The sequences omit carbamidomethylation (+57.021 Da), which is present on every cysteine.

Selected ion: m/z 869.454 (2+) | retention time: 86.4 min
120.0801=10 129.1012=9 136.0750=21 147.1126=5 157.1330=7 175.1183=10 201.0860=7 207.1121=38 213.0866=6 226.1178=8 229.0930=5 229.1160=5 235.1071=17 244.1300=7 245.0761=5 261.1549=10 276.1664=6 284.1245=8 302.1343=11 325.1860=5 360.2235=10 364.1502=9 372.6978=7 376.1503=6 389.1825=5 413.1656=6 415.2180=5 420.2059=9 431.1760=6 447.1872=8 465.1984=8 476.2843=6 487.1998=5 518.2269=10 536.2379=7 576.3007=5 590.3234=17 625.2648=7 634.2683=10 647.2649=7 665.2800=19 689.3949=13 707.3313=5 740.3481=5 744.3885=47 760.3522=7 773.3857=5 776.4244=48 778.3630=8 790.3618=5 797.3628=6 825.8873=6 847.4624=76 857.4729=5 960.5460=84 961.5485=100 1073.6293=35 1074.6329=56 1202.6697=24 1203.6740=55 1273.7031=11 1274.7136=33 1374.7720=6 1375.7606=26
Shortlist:
#1 AYETAEIIASVNSITR 99%
Modifications: none
Molecular formula: C75H124N20O27
Bond coverage: 13 of 15
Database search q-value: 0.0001
Observed mass: 1736.893 Da
Residues whose order the peaks leave open: A1-Y2, S13-I14
Assigned peaks: 961.5485 y9+i | 960.5460 y9 | 847.4624 y8 | 776.4244 y7 | 207.1121 a2 | 1073.6293 y10 | 1202.6697 y11 | 136.0750 Imm-Y | 665.2800 b6 | 590.3234 y5 | 235.1071 b2 | 689.3949 y6 | 302.1343 internal ETA | 1273.7031 y12 | 175.1183 y1 | 518.2269 b5-H2O | 364.1502 b3 | 778.3630 b7 | 465.1984 b4 | 447.1872 b4-H2O | 284.1245 internal ETA-H2O | 536.2379 b5 | 760.3522 b7-H2O | 647.2649 b6-H2O | 201.0860 internal AE | 1374.7720 y13 | 276.1664 y2 | 476.2843 y4 | 431.1760 internal ETAE | 415.2180 internal TAEI

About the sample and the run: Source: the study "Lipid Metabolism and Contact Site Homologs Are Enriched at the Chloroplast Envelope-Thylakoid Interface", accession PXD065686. Source organism: Lathyrus oleraceus. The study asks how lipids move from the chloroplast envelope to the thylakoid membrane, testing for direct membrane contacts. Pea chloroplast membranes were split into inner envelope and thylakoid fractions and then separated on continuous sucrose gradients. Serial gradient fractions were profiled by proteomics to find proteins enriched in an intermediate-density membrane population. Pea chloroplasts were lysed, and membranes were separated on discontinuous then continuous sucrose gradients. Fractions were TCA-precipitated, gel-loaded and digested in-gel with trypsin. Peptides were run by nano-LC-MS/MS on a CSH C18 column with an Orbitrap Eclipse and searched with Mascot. Experimental condition: material: chloroplast membrane fraction; extract: sucrose gradient membrane fraction, in-gel tryptic digest. The protease used was trypsin. The mass spectrometer was Orbitrap Eclipse.